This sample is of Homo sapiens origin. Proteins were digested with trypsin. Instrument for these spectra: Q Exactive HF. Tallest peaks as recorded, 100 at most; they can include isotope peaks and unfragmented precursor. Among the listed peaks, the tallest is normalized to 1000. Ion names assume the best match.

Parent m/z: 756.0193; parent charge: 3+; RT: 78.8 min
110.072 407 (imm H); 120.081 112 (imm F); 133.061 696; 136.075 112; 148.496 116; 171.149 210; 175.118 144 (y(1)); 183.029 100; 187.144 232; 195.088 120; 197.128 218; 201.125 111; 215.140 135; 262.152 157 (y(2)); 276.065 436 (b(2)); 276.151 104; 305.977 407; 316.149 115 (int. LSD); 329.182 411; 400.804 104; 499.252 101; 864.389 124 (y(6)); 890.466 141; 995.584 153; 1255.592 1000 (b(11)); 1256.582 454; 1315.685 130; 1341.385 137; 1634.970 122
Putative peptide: DC[+57.0215]LSDLLGHPFFWTWESR
Probability correct: 0.90
Formula: C105H144N26O29S
Theoretical neutral mass: 2265.0313 Da
Precursor error: +2.1 ppm
Share of listed intensity explained: 37%
Backbone bonds with an ion: 5 of 17
Protein: 2-5A-dependent ribonuclease (RNASEL, Q05823)
Residues: 575-592
Organism: Homo sapiens
Neutral mass: 2265.036 Da
Order not fixed by the main ion series: D1-C2, L3-F11, W13-E16